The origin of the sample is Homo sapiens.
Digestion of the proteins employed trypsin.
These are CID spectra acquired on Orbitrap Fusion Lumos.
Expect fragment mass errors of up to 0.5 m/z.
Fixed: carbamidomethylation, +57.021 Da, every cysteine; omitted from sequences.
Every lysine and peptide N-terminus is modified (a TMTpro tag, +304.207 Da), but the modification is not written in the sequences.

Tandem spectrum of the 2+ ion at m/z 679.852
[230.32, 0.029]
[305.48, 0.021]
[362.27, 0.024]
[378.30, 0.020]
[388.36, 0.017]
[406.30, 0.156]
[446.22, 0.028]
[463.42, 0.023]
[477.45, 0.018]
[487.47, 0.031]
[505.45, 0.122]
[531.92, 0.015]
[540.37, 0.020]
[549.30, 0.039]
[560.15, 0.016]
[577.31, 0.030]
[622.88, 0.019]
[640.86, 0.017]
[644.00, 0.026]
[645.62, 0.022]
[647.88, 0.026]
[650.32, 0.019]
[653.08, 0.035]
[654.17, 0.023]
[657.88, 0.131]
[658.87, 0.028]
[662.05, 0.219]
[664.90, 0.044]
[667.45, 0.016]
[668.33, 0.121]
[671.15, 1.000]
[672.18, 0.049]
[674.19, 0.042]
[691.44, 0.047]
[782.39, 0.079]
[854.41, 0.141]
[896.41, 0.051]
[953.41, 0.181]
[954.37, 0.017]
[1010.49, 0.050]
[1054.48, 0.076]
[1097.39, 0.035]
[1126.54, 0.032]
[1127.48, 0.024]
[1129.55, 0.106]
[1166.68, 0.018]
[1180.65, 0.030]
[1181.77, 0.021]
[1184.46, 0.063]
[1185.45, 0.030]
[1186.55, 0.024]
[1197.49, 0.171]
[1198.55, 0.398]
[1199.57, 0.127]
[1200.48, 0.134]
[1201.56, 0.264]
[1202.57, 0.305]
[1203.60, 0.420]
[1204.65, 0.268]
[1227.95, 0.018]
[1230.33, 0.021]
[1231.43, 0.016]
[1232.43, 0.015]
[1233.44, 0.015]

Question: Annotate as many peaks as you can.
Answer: 378.30: a1; 406.30: b1; 446.22: y4-NH3; 487.47: b2-H2O; 505.45: b2; 577.31: y5; 668.33: b3; 671.15: p-H2O++; 674.19: y6-NH3; 691.44: y6; 782.39: b4; 854.41: y7; 896.41: b5; 953.41: y8; 954.37: y8 iso1; 1010.49: b6; 1097.39: b7; 1184.46: b8; 1185.45: b8 iso1

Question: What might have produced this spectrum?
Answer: TVYNNNSSR, probability 0.99

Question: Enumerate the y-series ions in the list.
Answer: y5, y6, y7 and y8.

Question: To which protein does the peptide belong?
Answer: Unconventional myosin-X (MYO10, Q9HD67), residues 212 to 220.